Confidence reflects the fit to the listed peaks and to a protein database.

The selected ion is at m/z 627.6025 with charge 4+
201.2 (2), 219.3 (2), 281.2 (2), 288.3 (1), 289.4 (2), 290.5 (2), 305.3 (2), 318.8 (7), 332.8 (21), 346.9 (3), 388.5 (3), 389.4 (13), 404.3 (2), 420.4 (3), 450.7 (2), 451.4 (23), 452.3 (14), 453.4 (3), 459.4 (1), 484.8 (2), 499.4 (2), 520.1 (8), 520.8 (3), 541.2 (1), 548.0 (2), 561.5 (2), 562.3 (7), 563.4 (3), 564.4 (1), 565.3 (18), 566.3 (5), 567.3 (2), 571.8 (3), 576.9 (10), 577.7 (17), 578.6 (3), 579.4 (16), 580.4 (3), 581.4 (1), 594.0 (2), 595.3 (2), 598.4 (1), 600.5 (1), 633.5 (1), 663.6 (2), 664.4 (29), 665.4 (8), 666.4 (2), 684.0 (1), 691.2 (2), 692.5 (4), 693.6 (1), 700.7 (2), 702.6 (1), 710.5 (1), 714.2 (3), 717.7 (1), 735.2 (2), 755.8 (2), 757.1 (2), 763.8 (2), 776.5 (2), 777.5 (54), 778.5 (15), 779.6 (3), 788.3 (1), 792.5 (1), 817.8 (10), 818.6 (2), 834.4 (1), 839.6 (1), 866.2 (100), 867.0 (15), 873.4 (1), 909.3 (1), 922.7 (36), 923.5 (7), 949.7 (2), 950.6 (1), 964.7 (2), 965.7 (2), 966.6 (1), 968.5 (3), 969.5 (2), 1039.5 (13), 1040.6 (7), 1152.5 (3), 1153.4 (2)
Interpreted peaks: 451.4 = y1 +K[+304.2054]; 579.4 = y2 +Q; 692.5 = y3 +L; 346.9 = y3^2+; 817.8 = y12^2+; 866.2 = y13^2+ +P; 922.7 = y14^2+ +I; 565.3 = b2 +[+304.2054]-M[+15.9949]L; 664.4 = b3 +V; 332.8 = b3^2+; 777.5 = b4 +I; 389.4 = b4^2+; 561.5 = y2-H2O; 566.3 = b2 iso1; 580.4 = y2 iso1; 665.4 = b3 iso1; 693.6 = y3 iso1; 778.5 = b4 iso1
Matches:
- [+304.2054]-M[+15.9949]LVIPPGLSEEEEALQK[+304.2054], 0.99
Mods: an iTRAQ 8-plex tag on the N-terminus, oxidation on M1 and an iTRAQ 8-plex tag on K17 | Backbone bonds with an ion: 7 of 16 | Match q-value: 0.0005 | Measured neutral mass: 2506.381 Da

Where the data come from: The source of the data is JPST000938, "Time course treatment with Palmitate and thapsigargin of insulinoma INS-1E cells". Sample: Rattus rattus. Sample details: material: INS-1E insulinoma cells; strain: INS-1E. The protease here was trypsin. Instrument = LTQ Orbitrap Velos; fragmentation = CID. Fragment tolerance: 0.5 m/z.